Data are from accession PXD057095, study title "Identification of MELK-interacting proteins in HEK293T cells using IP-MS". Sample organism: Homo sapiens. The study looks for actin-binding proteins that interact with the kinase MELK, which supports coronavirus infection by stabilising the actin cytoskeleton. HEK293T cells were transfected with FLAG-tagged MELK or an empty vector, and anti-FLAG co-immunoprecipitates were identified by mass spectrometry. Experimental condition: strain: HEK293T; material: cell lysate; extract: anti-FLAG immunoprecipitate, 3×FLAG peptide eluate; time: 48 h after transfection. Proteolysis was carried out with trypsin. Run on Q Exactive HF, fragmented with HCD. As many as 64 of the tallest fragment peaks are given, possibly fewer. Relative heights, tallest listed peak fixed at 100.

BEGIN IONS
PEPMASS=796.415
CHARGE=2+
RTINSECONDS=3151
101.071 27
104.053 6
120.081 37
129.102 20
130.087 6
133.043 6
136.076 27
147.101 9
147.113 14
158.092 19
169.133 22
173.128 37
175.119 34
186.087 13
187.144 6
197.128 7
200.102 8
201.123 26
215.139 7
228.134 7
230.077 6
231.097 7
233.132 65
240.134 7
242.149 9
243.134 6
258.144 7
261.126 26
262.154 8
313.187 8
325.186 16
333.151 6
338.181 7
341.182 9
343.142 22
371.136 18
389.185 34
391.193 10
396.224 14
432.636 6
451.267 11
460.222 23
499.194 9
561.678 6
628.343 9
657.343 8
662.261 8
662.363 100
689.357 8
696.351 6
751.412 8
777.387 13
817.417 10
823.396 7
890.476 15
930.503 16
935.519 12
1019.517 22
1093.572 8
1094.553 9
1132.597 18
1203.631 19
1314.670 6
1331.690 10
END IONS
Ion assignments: 101.071: immonium Q; 104.053: immonium M; 136.076: immonium Y; 158.092: y1-NH3; 175.119: y1; 197.128: b2-CH4SO; 200.102: QA internal; 215.139: LE-CO internal; 228.134: NL internal; 233.132: a2; 242.149: IQ internal; 243.134: LE internal; 261.126: b2; 313.187: IQA internal; 325.186: b3-CH4SO; 338.181: y2; 389.185: b3; 396.224: b4-CH4SO; 451.267: y3; 460.222: b4; 657.343: y11-H2O²⁺; 662.363: y5; 777.387: y6; 890.476: y7; 1019.517: y8; 1132.597: y9; 1203.631: y10; 1314.670: y11-NH3; 1331.690: y11
Matches: {"M(ox)IQALELDPNLYR": 0.99}
Monoisotopic mass: 1590.8076 Da | Intensity explained: 58% | From protein: Myosin-14 (MYH14, Q7Z406) | Residues: 767-779 | Organism: Homo sapiens | Stretches of unproven order: M1-I2, P9-N10